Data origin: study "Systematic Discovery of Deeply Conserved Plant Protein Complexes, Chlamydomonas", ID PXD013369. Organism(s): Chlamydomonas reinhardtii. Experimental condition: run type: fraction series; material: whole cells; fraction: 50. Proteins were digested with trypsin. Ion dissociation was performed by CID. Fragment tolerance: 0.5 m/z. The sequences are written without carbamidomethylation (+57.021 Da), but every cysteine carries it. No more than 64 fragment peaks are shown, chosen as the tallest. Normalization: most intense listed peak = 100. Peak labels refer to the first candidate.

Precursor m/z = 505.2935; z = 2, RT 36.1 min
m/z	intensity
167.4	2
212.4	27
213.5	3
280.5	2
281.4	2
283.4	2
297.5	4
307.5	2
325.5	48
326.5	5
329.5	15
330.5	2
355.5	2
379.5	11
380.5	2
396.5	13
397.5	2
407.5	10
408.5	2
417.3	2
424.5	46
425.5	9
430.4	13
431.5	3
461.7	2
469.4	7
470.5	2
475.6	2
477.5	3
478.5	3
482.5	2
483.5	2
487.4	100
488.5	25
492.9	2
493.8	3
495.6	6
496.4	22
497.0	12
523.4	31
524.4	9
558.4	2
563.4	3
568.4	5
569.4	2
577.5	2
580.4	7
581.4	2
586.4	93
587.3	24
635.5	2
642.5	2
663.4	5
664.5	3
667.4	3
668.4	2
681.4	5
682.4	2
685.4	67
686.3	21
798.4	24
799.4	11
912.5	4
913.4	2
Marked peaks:
b2+ 212.4
a3+ 297.5
b3+ 325.5
y3+ 329.5
a4+ 396.5
b4-NH3+ 407.5
b4-NH3+ isotope 408.5
b4+ 424.5
b4+ isotope 425.5
y4+ 430.4
y4+ isotope 431.5
y5-H2O+ 469.4
y5+ 487.4
y5+ isotope 488.5
a5+ 495.6
parent-H2O++ 496.4
b5+ 523.4
b5+ isotope 524.4
b6-NH3+ 563.4
y6-H2O+ 568.4
y6-H2O+ isotope 569.4
b6+ 580.4
b6+ isotope 581.4
y6+ 586.4
y6+ isotope 587.3
b7-H2O+ 663.4
b7+ 681.4
b7+ isotope 682.4
y7+ 685.4
y7+ isotope 686.3
y8+ 798.4
y8+ isotope 799.4
Proposed peptide: PNIVVGTPGR [confident]
Explained intensity: 88% | Bonds covered: 6 of 9 | From protein: RNA helicase (CHLRE_17g719000v5, A8JIJ1) | Protein positions: 161-170 | Organism: Chlamydomonas reinhardtii | Neutral mass: 1008.572 Da | Specificity: one end was not made by the enzyme